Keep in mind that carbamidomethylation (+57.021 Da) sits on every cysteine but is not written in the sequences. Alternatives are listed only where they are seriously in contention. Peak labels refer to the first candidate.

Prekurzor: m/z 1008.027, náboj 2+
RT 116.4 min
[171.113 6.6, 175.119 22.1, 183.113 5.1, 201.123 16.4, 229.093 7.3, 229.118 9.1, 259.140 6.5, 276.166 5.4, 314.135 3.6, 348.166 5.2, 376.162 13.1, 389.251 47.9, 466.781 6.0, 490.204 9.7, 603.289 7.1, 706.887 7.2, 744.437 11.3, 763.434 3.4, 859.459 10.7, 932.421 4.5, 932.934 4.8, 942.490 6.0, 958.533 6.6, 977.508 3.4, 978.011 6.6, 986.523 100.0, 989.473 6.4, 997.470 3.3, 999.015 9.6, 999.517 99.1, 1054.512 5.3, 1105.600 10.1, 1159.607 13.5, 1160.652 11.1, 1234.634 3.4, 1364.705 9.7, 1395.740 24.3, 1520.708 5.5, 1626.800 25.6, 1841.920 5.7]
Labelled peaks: y1 = 175.119 | y2 = 276.166 | y3 = 389.251 | y10 = 1159.607 | y12++ = 706.887 | y13++ = 763.434 | b2 = 229.093 | b3 = 376.162 | b4 = 490.204 | b5 = 603.289 | b14 = 1626.800 | y2-NH3 = 259.140 | y12-NH3 = 1395.740 | y16-NH3++ = 942.490 | a3 = 348.166 | parent-H2O++ = 999.015 | parent-NH3++ = 999.517 | int(DL-CO) = 201.123 | int(DL) = 229.118
What it could be:
1. [+43.0058]-ANFNLPRPIMLNSDLTR - high
Mods: carbamylation on the N-terminus | Calculated mass: 2014.0418 Da | Matched intensity: 60% | Species: Nematostella vectensis | Residues whose order the peaks leave open: A1-N2, P6-R7, P8-D14

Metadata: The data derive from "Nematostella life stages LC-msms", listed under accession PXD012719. Species of origin: Nematostella vectensis. Digestion protease: trypsin. Acquisition: HCD on Q Exactive.